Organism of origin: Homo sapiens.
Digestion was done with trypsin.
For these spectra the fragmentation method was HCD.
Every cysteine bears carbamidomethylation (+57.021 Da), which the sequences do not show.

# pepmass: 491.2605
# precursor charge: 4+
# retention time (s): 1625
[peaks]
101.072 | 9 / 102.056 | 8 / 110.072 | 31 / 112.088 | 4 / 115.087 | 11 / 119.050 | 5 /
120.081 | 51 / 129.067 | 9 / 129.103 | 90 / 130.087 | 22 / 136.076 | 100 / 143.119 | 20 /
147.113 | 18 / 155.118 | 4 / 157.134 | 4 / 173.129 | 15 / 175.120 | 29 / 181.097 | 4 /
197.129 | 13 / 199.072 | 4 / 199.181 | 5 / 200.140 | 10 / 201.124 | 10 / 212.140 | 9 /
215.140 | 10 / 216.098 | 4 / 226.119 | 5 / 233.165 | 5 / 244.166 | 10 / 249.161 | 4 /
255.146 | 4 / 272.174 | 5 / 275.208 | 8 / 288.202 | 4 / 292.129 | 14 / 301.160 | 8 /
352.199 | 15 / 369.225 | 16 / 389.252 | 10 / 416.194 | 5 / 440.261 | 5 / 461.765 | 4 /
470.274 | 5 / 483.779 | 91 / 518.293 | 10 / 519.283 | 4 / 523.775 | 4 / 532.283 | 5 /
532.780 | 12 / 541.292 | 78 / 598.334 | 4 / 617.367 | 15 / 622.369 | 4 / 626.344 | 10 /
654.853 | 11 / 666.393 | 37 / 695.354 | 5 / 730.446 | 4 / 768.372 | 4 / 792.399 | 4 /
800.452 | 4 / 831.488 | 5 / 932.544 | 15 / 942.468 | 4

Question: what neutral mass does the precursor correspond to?
Taking the proton mass 1.00728 off the m/z and then multiplying by 4 gives 1961.013 Da.

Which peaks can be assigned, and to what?
175.120 -> y1 | 272.174 -> y2 | 369.225 -> y3 | 470.274 -> y4 | 666.393 -> y6 | 440.261 -> y8++ | 483.779 -> y9++ | 541.292 -> y10++ | 626.344 -> y12++ | 654.853 -> y13++ | 200.140 -> b2 | 768.372 -> b7 | 255.146 -> y2-NH3 | 352.199 -> y3-NH3 | 532.283 -> y10-H2O++ | 532.780 -> y10-NH3++ | 173.129 -> int VT-CO | 197.129 -> int PV | 201.124 -> int VT | 292.129 -> int YQ | 301.160 -> int SGR | 101.072 -> imm Q | 112.088 -> imm R-NH3 | 136.076 -> imm Y

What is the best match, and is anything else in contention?
AKYQYGGLN(deam)SGRPVTPPR
ID confidence: high, 99%

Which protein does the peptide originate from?
Serine/threonine-protein phosphatase PP1-beta catalytic subunit (PPP1CB, P62140), residues 302 to 319.

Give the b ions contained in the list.
b2 and b7.

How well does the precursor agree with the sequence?
The theoretical m/z is 491.2603, which gives an error of +0.5 ppm.